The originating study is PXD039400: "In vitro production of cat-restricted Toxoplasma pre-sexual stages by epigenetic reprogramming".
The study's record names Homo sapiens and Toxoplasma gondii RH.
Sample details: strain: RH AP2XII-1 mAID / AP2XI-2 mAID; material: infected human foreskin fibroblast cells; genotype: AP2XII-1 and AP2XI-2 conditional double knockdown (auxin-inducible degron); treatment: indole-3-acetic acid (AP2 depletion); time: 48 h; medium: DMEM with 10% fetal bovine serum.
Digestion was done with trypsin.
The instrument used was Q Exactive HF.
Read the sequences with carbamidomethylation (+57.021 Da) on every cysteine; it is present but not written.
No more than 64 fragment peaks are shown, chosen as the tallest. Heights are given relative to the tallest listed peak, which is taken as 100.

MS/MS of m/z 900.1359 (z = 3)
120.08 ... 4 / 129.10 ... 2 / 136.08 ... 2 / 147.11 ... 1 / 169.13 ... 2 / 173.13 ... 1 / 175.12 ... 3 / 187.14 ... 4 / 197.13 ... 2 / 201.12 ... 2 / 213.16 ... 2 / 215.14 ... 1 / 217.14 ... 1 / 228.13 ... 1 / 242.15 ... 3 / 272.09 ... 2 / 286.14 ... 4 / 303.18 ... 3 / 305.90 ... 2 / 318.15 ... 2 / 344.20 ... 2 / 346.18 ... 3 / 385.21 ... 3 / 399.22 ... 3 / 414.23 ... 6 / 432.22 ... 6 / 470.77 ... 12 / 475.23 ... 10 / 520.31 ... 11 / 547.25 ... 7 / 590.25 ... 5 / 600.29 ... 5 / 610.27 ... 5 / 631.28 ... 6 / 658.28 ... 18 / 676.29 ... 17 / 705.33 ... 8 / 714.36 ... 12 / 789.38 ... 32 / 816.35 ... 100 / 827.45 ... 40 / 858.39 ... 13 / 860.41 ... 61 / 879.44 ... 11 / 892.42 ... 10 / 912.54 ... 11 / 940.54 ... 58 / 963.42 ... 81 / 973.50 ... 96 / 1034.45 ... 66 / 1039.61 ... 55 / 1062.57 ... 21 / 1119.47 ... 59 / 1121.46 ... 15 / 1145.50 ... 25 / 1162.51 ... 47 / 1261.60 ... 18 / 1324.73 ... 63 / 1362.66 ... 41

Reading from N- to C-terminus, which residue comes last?
R (arginine).

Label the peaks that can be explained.
mz,ion
816.35,y7
963.42,y8
1034.45,y9
1324.73,b12
940.54,b8
1039.61,b9
1162.51,y10
827.45,b7
1145.50,y10-NH3
1261.60,y11
714.36,b6
470.77,b8++
520.31,b9++
912.54,a8
475.23,y4
414.23,b7++
590.25,y5
120.08,imm. F
286.14,LGD internal
175.12,y1
346.18,y3
399.22,b3
385.21,VLGD internal
213.16,IV internal
228.13,VQ internal

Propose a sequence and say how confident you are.
RQNPAFIIVLGDLVQAFPEDEGNR [high, 99%]